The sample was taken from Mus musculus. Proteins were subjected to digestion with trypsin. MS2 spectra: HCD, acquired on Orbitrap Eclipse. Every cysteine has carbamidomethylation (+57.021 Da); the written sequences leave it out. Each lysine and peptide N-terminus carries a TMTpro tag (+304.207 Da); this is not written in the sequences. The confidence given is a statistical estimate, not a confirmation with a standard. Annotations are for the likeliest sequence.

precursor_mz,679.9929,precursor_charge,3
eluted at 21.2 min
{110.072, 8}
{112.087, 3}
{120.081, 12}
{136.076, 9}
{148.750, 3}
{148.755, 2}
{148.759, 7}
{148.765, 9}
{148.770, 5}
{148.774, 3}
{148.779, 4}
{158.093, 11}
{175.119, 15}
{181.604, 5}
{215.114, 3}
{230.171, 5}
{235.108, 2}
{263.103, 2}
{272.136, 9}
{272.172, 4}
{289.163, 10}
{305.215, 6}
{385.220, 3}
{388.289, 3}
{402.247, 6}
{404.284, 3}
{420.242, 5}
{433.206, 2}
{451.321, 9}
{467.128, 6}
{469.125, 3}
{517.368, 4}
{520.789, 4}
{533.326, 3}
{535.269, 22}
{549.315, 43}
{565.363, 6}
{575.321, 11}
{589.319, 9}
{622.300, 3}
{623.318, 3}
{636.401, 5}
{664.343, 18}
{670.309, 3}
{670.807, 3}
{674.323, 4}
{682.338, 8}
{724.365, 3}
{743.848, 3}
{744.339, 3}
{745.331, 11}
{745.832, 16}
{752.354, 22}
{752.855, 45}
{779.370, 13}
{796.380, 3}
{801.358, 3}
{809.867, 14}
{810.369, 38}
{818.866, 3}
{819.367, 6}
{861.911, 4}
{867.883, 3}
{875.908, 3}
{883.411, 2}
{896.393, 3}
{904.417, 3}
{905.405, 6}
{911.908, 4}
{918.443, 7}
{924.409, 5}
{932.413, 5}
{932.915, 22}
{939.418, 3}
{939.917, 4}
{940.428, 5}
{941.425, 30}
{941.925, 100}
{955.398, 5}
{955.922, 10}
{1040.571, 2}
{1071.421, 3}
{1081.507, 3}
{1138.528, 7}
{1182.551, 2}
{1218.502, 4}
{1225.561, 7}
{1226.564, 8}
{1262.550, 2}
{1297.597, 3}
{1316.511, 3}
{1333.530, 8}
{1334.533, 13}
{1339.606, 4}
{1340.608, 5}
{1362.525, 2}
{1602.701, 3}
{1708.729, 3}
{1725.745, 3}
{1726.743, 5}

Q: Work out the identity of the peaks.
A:
175.119: y(1) +R
289.163: y(3) +GG
402.247: y(4) +L
549.315: y(5) +F
664.343: y(6) +D
779.370: y(7) +D
752.354: y(13)++
809.867: y(14)++ +D
420.242: b(1) +D
535.269: b(2) +D
682.338: b(3) +F
796.380: b(4) +N
883.411: b(5) +S
940.428: b(6) +G
745.331: b(10)++
818.866: b(11)++ +F
158.093: y(1)-NH3
215.114: y(2)-NH3
272.136: y(3)-NH3
385.220: y(4)-NH3
918.443: y(8)-NH3
1081.507: y(9)-NH3
1138.528: y(10)-NH3
1225.561: y(11)-NH3
1339.606: y(12)-NH3
670.309: y(12)-NH3++
801.358: y(14)-NH3++
674.323: precursor-NH3+++
433.206: internal DFLG
112.087: Imm-R-NH3
120.081: Imm-F
136.076: Imm-Y
305.215: intact tag
670.807: y(12)-NH3++ M+1
745.832: b(10)++ M+1
1226.564: y(11)-NH3 M+1
1340.608: y(12)-NH3 M+1

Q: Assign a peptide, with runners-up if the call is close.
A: DDFNSGYRDDFLGGR
Reliability: 99%

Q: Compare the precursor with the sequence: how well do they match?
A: With a calculated m/z of 679.9910, the error comes to +2.7 ppm.

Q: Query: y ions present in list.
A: y1, y3, y4, y5, y6, y7, y13 and y14.